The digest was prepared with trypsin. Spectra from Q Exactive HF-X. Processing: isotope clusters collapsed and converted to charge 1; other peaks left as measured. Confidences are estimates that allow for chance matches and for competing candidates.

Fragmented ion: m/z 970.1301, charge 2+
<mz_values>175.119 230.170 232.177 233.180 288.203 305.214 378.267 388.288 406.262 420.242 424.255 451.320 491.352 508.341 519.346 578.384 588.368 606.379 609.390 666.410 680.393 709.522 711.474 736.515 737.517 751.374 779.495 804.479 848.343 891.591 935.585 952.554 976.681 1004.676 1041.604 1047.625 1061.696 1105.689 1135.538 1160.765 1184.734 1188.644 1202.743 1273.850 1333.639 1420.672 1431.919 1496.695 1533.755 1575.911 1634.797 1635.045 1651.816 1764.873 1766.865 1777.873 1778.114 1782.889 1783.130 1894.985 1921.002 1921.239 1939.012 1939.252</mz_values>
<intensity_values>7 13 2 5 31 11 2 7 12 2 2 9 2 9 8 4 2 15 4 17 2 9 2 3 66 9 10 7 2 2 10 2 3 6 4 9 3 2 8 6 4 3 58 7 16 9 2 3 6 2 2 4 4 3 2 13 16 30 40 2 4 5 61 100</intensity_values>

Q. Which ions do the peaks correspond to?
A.
  451.32 y1 +K(+304.21)
  508.34 y2 +G
  609.39 y3 +T
  666.41 y4 +G
  779.50 y5 +I
  935.59 y7 +GV
  1105.69 y9 +GI
  1202.74 y10 +P
  737.52 b1 +(+304.21)-K(+304.21)
  891.59 b3 +PG
  1004.68 b4 +I
  1061.70 b5 +G
  1160.77 b6 +V
  1273.85 b7 +I
  1431.92 b9 +GT
  1184.73 y10-H2O
  709.52 a1
  976.68 a4
  1939.25 p
  424.26 internal PGIGV
  305.21 cleaved tag

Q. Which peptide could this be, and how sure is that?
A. (+304.21)-K(+304.21)PGIGVIGTGK(+304.21) - 99%

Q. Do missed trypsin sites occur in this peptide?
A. No missed cleavages.